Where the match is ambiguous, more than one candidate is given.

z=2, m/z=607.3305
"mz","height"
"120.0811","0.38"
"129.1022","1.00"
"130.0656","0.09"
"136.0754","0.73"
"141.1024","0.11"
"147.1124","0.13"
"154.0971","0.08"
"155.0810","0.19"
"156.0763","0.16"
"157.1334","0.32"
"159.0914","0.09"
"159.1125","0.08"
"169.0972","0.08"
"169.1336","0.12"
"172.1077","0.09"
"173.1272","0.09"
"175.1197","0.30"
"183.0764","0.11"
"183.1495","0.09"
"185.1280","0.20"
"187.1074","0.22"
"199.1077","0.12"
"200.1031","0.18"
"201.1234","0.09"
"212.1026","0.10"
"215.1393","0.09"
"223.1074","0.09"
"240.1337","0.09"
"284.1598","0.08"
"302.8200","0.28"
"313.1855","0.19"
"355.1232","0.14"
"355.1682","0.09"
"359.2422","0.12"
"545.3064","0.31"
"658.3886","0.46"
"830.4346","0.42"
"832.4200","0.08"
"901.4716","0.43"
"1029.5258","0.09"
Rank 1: LAQAGDIGEIAR (99%)
PTMs: none; Precursor mass error: +0.2 ppm; Intensity explained: 35%; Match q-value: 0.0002; Measured neutral mass: 1212.646 Da; Stretches of unproven order: L1-A2, G5-D6, G8-E9, I10-A11
Fragment assignments: y1 = 175.1197 | y3 = 359.2422 | y5 = 545.3064 | y6 = 658.3886 | y8 = 830.4346 | y9 = 901.4716 | y10 = 1029.5258 | b2 = 185.1280 | b3 = 313.1855 | a2 = 157.1334

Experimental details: Sample details: material: conidial surface peptides (trypsin shaving); medium: potato dextrose agar. For digestion, trypsin was used. The measurements were made on Q Exactive HF.